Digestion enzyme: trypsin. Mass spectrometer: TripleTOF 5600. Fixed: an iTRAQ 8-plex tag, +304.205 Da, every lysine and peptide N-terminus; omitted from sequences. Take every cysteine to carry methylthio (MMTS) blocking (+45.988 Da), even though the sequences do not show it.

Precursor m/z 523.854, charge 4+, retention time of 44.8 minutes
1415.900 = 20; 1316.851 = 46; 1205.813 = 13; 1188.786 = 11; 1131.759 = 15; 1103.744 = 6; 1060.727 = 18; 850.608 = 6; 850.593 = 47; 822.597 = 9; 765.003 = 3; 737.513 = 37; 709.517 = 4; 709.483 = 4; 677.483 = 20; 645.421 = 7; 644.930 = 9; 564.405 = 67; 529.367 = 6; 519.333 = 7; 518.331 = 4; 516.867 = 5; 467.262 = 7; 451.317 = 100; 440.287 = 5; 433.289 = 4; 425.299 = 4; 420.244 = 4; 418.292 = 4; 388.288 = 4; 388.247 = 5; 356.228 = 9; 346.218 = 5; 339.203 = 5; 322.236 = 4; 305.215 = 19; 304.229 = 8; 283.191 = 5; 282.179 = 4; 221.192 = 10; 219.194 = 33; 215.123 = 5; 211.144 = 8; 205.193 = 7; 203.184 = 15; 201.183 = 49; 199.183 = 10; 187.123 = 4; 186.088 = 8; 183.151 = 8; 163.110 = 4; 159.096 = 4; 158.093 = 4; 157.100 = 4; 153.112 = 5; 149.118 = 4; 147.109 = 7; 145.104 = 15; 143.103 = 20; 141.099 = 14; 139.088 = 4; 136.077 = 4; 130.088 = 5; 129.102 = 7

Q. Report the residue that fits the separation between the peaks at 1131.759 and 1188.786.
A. The interval measures 57.027 and matches glycine (G), residue mass 57.021.

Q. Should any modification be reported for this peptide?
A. No, none to report.

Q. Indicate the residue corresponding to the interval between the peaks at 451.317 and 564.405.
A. That is a gap of 113.088, so it matches leucine or isoleucine (L/I) (residue mass 113.084).

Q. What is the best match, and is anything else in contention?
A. KLPLAGQVLLK - very high

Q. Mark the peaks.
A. 158.093 int(GQ-CO), 186.088 int(GQ), 211.144 int(LP), 282.179 int(PLA), 339.203 int(PLAG), 451.317 y1, 467.262 int(PLAGQ), 564.405 y2, 677.483 y3, 709.517 a1, 737.513 b1, 765.003 b9++, 822.597 a2, 850.593 b2, 1060.727 b4, 1131.759 b5, 1188.786 b6, 1316.851 b7, 1415.900 b8

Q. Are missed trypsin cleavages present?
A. 1 found, after K1.

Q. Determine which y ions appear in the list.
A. y1, y2 and y3.

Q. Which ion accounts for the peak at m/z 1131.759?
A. m/z 1131.759 = b5; the first 5 residues (KLPLA), charge 1+.

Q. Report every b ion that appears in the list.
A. b1, b2, b4, b5, b6, b7, b8 and b9.